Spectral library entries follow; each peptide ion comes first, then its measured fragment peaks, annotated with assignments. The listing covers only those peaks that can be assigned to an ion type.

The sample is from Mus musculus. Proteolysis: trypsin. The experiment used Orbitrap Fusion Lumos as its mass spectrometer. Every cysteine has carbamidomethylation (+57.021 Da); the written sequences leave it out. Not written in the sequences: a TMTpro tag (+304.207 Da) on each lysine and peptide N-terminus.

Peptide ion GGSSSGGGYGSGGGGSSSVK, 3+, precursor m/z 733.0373
Ion at 136.075, int. 54 <imm. Y>
Ion at 145.060, int. 7 <internal GS>
Ion at 184.071, int. 6 <internal SGG-H2O>
Ion at 193.096, int. 7 <internal GY-CO>
Ion at 202.081, int. 7 <internal SGG>
Ion at 221.091, int. 4 <internal GY>
Ion at 259.103, int. 6 <internal SGGG>
Ion at 305.214, int. 13 <tag ion>
Ion at 362.235, int. 6 <b1>
Ion at 419.256, int. 9 <b2>
Ion at 451.319, int. 100 <y1>
Ion at 506.288, int. 18 <b3>
Ion at 550.387, int. 36 <y2>
Ion at 565.325, int. 4 <a4>
Ion at 575.309, int. 8 <b4-H2O>
Ion at 593.320, int. 16 <b4>
Ion at 637.419, int. 37 <y3>
Ion at 652.357, int. 7 <a5>
Ion at 662.341, int. 8 <b5-H2O>
Ion at 680.352, int. 15 <b5>
Ion at 724.450, int. 28 <y4>
Ion at 737.372, int. 15 <b6>
Ion at 794.394, int. 21 <b7>
Ion at 811.482, int. 13 <y5>
Ion at 823.420, int. 8 <a8>
Ion at 833.403, int. 6 <b8-H2O>
Ion at 851.415, int. 96 <b8>
Ion at 868.504, int. 8 <y6>
Ion at 925.525, int. 7 <y7>
Ion at 982.545, int. 7 <y8>
Ion at 986.483, int. 20 <a9>
Ion at 1014.478, int. 26 <b9>
Ion at 1039.567, int. 8 <y9>
Ion at 1071.498, int. 16 <b10>
Ion at 1130.533, int. 5 <a11>
Ion at 1158.531, int. 7 <b11>
Ion at 1215.552, int. 5 <b12>
Conf.: firm, 99%

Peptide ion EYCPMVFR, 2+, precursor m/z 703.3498
Ion at 120.080, int. 31 <imm. F>
Ion at 136.075, int. 37 <imm. Y>
Ion at 158.092, int. 23 <y1-NH3>
Ion at 175.119, int. 100 <y1>
Ion at 305.160, int. 19 <y2-NH3>
Ion at 305.214, int. 73 <tag ion>
Ion at 322.187, int. 14 <y2>
Ion at 328.168, int. 22 <internal PMV>
Ion at 389.131, int. 23 <internal CPM>
Ion at 421.255, int. 11 <y3>
Ion at 434.257, int. 25 <b1>
Ion at 488.199, int. 11 <internal CPMV>
Ion at 597.320, int. 26 <b2>
Ion at 632.323, int. 22 <y5-NH3>
Ion at 649.349, int. 30 <y5>
Ion at 729.355, int. 10 <a3>
Ion at 757.351, int. 48 <b3>
Ion at 809.380, int. 11 <y6>
Ion at 972.443, int. 44 <y7>
Ion at 985.444, int. 15 <b5>
Conf.: firm, 99%

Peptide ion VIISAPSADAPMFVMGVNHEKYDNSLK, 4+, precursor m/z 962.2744
Ion at 110.071, int. 6 <imm. H>
Ion at 120.080, int. 5 <imm. F>
Ion at 157.097, int. 7 <internal GV>
Ion at 167.081, int. 12 <internal PS-H2O>
Ion at 185.092, int. 15 <internal PS>
Ion at 201.105, int. 16 <internal PM-CO>
Ion at 229.100, int. 22 <internal PM>
Ion at 238.118, int. 15 <internal SAP-H2O>
Ion at 256.129, int. 8 <internal SAP>
Ion at 305.214, int. 21 <tag ion>
Ion at 371.155, int. 69 <internal PSAD>
Ion at 376.169, int. 26 <internal PMF>
Ion at 376.287, int. 18 <a1>
Ion at 404.282, int. 91 <b1>
Ion at 442.192, int. 16 <internal PSADA>
Ion at 451.319, int. 29 <y1>
Ion at 475.237, int. 8 <internal PMFV>
Ion at 489.372, int. 5 <a2>
Ion at 517.366, int. 91 <b2>
Ion at 539.243, int. 6 <internal PSADAP>
Ion at 564.402, int. 6 <y2>
Ion at 602.455, int. 5 <a3>
Ion at 630.450, int. 59 <b3>
Ion at 651.434, int. 8 <y3>
Ion at 699.471, int. 56 <b4-H2O>
Ion at 717.481, int. 61 <b4>
Ion at 760.524, int. 11 <a5>
Ion at 765.477, int. 14 <y4>
Ion at 770.508, int. 53 <b5-H2O>
Ion at 788.519, int. 100 <b5>
Ion at 880.504, int. 11 <y5>
Ion at 972.603, int. 4 <b7>
Ion at 1043.565, int. 10 <y6>
Ion at 1158.666, int. 22 <b9>
Ion at 1229.704, int. 22 <b10>
Ion at 1475.868, int. 6 <y7>
Ion at 1604.907, int. 7 <y8>
Ion at 1741.968, int. 9 <y9>
Ion at 1856.013, int. 8 <y10>
Ion at 2012.100, int. 11 <y12>
Ion at 2143.145, int. 13 <y13>
Ion at 2389.275, int. 11 <y15>
Ion at 2617.368, int. 12 <y17>
Conf.: firm, 99%